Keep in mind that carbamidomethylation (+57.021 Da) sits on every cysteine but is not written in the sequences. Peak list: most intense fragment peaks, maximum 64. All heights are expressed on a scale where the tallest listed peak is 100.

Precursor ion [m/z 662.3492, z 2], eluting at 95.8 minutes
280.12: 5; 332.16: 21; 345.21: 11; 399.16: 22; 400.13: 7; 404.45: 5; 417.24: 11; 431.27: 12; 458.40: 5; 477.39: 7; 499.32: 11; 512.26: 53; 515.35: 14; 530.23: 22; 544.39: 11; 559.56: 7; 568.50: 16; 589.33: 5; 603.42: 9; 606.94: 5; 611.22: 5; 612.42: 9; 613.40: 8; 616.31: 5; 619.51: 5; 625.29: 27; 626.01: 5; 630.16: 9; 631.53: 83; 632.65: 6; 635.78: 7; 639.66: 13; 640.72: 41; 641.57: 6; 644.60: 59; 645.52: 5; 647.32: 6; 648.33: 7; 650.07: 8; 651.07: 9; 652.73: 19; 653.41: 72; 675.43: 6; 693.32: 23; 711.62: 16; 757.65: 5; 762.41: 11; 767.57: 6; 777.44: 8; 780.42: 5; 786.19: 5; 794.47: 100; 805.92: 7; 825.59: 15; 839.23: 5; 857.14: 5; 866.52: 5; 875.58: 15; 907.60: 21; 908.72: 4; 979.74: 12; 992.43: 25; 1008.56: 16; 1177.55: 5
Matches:
  (carb)-GSQTLYSIVGQK, 80%
  none of these, 20%
Fragment annotation:
332.16,y3
399.16,b4-H2O
417.24,b4
431.27,y4
512.26,b5-H2O
530.23,b5
544.39,y5
603.42,y11-H2O++
612.42,y11++
631.53,y6
632.65,y6 M+1
653.41,precursor-H2O++
675.43,b6-H2O
693.32,b6
762.41,b7-H2O
777.44,y7-NH3
780.42,b7
794.47,y7
907.60,y8
908.72,y8 M+1
992.43,b9
1008.56,y9
1177.55,b11

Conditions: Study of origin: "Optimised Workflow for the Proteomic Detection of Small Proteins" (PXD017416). The sample material stems from Bacillus subtilis subsp. subtilis str. 168. The sample: strain: 168 trp+; material: cells; extract: Lys-C digest; method: LTQ Orbitrap Elite, CID. Fragmentation: CID. Fragment m/z values are accurate only to about 0.5.